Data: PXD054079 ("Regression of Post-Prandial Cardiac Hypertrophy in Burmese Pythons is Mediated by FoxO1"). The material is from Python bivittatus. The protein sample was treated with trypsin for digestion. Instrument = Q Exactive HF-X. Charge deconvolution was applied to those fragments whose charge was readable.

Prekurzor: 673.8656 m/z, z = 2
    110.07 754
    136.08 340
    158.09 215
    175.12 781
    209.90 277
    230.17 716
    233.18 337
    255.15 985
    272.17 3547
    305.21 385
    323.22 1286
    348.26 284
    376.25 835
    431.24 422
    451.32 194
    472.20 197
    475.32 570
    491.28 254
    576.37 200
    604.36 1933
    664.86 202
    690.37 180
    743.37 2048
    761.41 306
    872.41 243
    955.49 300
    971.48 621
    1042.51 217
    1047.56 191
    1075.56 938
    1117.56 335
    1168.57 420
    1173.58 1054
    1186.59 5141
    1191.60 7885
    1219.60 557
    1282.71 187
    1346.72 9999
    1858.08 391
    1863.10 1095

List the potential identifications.
#1 [TMTpro]-AVEPTSGEPR	near certain, 99%

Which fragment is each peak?
158.09 (y1-NH3) | 175.12 (y1) | 255.15 (y2-NH3) | 272.17 (y2) | 305.21 (tag ion) | 348.26 (a1) | 376.25 (b1) | 472.20 (internal PTSGE) | 475.32 (b2) | 576.37 (a3) | 604.36 (b3) | 664.86 (precursor-H2O^2) | 743.37 (y7) | 872.41 (y8) | 971.48 (y9) | 1047.56 (a8) | 1075.56 (b8) | 1346.72 (precursor)

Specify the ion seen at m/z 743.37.
m/z: 743.37 | Ion: y7 | Description: the last 7 residues (PTSGEPR), charge 1+

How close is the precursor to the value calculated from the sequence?
Since the calculated m/z is 673.8654, the error works out to +0.3 ppm.